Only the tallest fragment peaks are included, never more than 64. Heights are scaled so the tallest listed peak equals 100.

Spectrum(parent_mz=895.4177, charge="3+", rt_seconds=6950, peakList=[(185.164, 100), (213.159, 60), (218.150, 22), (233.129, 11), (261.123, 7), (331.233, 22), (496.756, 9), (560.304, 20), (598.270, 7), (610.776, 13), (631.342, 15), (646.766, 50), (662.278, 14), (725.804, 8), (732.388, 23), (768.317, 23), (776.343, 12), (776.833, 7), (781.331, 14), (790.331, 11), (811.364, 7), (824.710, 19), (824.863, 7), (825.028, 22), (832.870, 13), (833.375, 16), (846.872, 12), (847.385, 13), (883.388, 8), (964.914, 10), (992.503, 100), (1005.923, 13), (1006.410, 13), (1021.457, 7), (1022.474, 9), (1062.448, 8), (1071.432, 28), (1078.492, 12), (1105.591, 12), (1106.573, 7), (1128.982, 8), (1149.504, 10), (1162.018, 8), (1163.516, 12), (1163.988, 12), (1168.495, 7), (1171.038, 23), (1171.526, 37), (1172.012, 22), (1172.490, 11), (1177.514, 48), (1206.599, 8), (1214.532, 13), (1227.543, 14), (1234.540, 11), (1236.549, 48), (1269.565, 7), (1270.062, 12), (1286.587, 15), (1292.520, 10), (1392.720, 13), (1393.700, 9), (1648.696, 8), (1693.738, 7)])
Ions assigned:
  218.150 y2
  331.233 y3
  560.304 y6
  631.342 y7
  732.388 y8
  992.503 y10
  496.756 y10^2
  1105.591 y11
  1392.720 y13
  883.388 y16^2
  964.914 y17^2
  1021.457 y18^2
  1078.492 y19^2
  1171.038 y21^2
  1236.549 y22^2
  213.159 b2
  1292.520 b11
  1162.018 y21-18^2
  1227.543 y22-18^2
  185.164 a2
  233.129 internal PY-28
  261.123 internal PY
Matches:
1) IVMGQNLYGYDWTLPYTAGGDLAK and a calcium ion in place of two protons (+37.947 Da), position not fixed by the fragments, 0.90
Protein match: Spore peptidoglycan hydrolase (BATR1942_18690, A0ABN3ZFU9) | Protein positions: 311-334 | Observed mass: 2683.231 Da

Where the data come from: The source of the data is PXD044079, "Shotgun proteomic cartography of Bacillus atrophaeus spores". The sample was sourced from Bacillus atrophaeus ATCC 9372. Sample conditions: strain: ATCC 9372; material: spores; extract: SDS-PAGE single band, trypsin digest. For digestion, trypsin was used. These spectra were measured on Q Exactive HF.